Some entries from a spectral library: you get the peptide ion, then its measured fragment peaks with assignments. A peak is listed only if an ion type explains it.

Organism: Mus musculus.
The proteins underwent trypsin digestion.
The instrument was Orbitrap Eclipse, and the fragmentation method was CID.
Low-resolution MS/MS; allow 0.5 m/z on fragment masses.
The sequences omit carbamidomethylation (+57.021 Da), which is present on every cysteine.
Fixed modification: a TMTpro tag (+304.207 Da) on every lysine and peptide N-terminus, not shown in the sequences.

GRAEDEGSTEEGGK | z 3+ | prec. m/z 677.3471
mass=359.67 | intensity=113 | ion=b4++
mass=417.44 | intensity=914 | ion=b5++
mass=481.96 | intensity=244 | ion=b6++
mass=508.39 | intensity=172 | ion=y2+
mass=660.07 | intensity=221 | ion=b10-H2O++
mass=669.13 | intensity=590 | ion=b10++
mass=694.46 | intensity=332 | ion=y4+
mass=695.51 | intensity=121 | ion=y4+ isotope
mass=733.62 | intensity=999 | ion=b11++
mass=762.22 | intensity=307 | ion=b12++
mass=823.43 | intensity=133 | ion=y5+
mass=824.35 | intensity=57 | ion=y5+ isotope
mass=1068.67 | intensity=145 | ion=y8+
mass=1069.64 | intensity=73 | ion=y8+ isotope
mass=1197.63 | intensity=208 | ion=y9+
Estimated probability: 0.99

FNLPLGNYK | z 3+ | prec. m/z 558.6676
mass=389.02 | intensity=296 | ion=b4++
mass=393.34 | intensity=114 | ion=y4++
mass=445.68 | intensity=318 | ion=b5++
mass=451.45 | intensity=628 | ion=y1+
mass=452.59 | intensity=153 | ion=y1+ isotope
mass=473.77 | intensity=117 | ion=b6++
mass=498.67 | intensity=307 | ion=y6++
mass=530.85 | intensity=69 | ion=b7++
mass=566.41 | intensity=41 | ion=b2+
mass=612.80 | intensity=999 | ion=b8++
mass=614.45 | intensity=152 | ion=y2+
mass=615.39 | intensity=73 | ion=y2+ isotope
mass=679.47 | intensity=392 | ion=b3+
mass=680.46 | intensity=167 | ion=b3+ isotope
mass=728.47 | intensity=68 | ion=y3+
mass=768.53 | intensity=141 | ion=y4-NH3+
mass=769.46 | intensity=75 | ion=y4-NH3+ isotope
mass=785.56 | intensity=83 | ion=y4+
mass=889.56 | intensity=87 | ion=b5+
mass=890.59 | intensity=61 | ion=b5+ isotope
mass=946.67 | intensity=64 | ion=b6+
mass=947.66 | intensity=42 | ion=b6+ isotope
Estimated probability: 0.99